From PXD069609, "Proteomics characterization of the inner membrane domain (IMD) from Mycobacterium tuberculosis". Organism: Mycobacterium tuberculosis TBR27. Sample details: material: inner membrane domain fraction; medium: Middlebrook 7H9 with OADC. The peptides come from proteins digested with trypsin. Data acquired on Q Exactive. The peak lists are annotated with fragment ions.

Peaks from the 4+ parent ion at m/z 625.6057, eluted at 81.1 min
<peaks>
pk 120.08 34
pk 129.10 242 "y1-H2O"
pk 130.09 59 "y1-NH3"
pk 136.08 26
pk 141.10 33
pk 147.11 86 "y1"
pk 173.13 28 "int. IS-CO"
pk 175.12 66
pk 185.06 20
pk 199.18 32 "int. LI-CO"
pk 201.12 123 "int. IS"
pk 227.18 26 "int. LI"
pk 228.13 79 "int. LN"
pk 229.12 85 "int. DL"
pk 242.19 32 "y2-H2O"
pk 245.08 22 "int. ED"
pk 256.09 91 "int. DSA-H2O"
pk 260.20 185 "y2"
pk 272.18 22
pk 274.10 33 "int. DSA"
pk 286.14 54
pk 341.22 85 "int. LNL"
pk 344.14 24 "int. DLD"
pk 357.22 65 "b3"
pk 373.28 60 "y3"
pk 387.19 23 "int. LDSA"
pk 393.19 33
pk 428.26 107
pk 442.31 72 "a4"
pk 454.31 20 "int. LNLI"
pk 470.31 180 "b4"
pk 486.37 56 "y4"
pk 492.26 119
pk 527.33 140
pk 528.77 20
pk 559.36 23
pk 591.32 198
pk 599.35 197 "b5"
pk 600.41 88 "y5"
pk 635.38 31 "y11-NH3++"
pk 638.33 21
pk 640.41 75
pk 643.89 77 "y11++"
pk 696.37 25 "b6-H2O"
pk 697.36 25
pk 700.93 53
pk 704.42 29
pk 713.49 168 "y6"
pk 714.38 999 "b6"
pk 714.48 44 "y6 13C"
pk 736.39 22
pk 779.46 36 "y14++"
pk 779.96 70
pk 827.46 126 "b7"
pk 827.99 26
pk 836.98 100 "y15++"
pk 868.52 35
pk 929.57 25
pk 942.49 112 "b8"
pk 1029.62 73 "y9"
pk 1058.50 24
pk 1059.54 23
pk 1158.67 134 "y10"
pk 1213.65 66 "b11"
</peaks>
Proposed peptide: RISLEDLDSALKETSQLNLILK - very strong
Mods: none
Chemical formula: C109H191N29O37
Calculated mass: 2498.3956 Da
Error: -0.7 ppm
Explained intensity: 75%
Cleavages seen: 15 of 21
Protein's organism: Mycobacterium tuberculosis
Residues whose order the peaks leave open: R1-S3, S9-L11, T14-Q16